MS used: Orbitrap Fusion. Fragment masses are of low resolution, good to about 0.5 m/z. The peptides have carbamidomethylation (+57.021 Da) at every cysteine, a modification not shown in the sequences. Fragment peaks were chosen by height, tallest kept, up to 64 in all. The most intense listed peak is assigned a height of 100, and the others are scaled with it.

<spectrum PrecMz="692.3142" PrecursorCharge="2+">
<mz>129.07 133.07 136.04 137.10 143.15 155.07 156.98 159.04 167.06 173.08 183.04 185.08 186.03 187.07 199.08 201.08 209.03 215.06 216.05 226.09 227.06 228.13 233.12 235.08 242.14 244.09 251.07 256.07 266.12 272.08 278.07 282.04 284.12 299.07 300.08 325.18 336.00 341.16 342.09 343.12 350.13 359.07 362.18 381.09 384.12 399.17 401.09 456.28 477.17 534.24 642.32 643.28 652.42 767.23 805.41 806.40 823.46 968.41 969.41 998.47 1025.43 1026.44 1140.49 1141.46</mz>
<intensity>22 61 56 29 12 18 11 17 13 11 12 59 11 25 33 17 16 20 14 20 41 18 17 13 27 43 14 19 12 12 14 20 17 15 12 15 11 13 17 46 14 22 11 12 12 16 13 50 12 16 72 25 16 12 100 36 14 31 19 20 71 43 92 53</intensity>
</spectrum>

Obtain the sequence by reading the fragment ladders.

Precursor neutral mass is 1382.614 Da (m/z 692.3142, charge state 2+).

y ions: C-terminus first, starting mass water plus a proton (19.018):
y? 185.08: +166.06 = a gap (residues unknown)
y? 242.14: +57.06 = G
y? 343.12: +100.98 = T
y? 456.28: +113.16 = L/I
y? 642.32: +186.04 = W
y? 805.41: +163.09 = Y
y? 968.41: +163.00 = Y
y? 1025.43: +57.02 = G
y? 1140.49: +115.06 = D
End of the y ladder to MH+: 243.13 = tentatively D + K/Q, or E + N, or G + W, or R + S, order unknown

From the N-terminus, the b series, with one proton (1.007) as its origin:
b2 244.09: +243.08 = tentatively D + K/Q, or E + N, or G + W, or R + S, order unknown
b3 359.07: +114.98 = D

Reading, N- to C-terminus: (243.08 Da)DGYYWLTG(166.06 Da) (unresolved stretches are given as masses). Mass does not tell L from I, so L stands for either.

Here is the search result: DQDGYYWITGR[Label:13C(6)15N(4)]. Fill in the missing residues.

243.08 = DQ (calculated 243.086)
166.06 = R[Label:13C(6)15N(4)] (calculated 166.109)
The whole peptide comes to 1382.613 Da, against 1382.614 measured.

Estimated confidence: secure, 99%
Peak assignments:
* 185.08 = y1
* 242.14 = y2
* 343.12 = y3
* 456.28 = y4
* 642.32 = y5
* 805.41 = y6
* 968.41 = y7
* 1025.43 = y8
* 1140.49 = y9
* 244.09 = b2
* 359.07 = b3
* 167.06 = y1-18
* 325.18 = y3-18
* 226.09 = b2-18
* 227.06 = b2-17
* 341.16 = b3-18
* 342.09 = b3-17
* 399.17 = b4-17
* 136.04 = imm. Y
* 159.04 = imm. W
* 643.28 = y5 isotope
* 806.40 = y6 isotope
* 969.41 = y7 isotope
* 1026.44 = y8 isotope
* 1141.46 = y9 isotope